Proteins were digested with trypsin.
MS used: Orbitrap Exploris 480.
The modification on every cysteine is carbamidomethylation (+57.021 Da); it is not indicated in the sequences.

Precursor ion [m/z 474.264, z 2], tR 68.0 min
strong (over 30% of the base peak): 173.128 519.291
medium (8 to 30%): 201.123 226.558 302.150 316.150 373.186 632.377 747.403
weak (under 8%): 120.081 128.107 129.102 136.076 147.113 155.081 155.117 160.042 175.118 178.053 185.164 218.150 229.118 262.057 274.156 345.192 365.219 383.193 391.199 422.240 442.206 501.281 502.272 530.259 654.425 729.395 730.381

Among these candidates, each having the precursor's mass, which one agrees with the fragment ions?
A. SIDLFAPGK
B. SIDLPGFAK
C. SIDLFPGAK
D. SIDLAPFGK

SIDLPGFAK, choice B.

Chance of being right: 99%
Fragment assignments:
a2	173.128
y5	519.291
y7	747.403
b2	201.123
b3	316.150
PGF internal	302.150
PGFA internal	373.186
y6	632.377
y1-H2O	129.102
y2	218.150
PG internal	155.081
y3	365.219
immonium F	120.081
y4	422.240
ID internal	229.118
y1	147.113
DLPG internal	383.193
b7	730.381
y7-H2O	729.395